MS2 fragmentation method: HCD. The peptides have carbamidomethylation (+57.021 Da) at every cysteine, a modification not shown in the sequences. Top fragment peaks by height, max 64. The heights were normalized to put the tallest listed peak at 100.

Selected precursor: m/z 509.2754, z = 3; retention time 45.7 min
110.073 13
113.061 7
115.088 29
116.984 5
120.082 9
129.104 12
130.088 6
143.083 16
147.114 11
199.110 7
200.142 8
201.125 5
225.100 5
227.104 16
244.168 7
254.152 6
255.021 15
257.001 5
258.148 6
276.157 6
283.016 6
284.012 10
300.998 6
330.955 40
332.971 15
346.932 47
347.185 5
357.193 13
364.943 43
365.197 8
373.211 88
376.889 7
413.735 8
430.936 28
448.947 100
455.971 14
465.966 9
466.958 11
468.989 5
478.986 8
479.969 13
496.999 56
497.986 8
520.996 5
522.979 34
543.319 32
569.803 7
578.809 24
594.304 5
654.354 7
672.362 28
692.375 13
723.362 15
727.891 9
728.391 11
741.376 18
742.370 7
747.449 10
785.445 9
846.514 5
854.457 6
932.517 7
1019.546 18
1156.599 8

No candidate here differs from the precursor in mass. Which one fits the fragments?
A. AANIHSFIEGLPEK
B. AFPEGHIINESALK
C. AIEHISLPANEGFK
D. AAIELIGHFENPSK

A. Matching b and y ions: 16 for A, 3 for B, 3 for C and 4 for D.

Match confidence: 99%
Assigned peaks:
imm. H: 110.073
a2: 115.088
imm. F: 120.082
y1-18: 129.104
y1-17: 130.088
b2: 143.083
y1: 147.114
y2-18: 258.148
y2: 276.157
internal NIH: 365.197
y3: 373.211
y5: 543.319
y10-18^2+: 569.803
y10^2+: 578.809
b6: 594.304
y6-18: 654.354
y6: 672.362
y12^2+: 692.375
b7-18: 723.362
y13^2+: 727.891
y13^2+ isotope: 728.391
b7: 741.376
y7: 785.445
b8: 854.457
y8: 932.517
y9: 1019.546
y10: 1156.599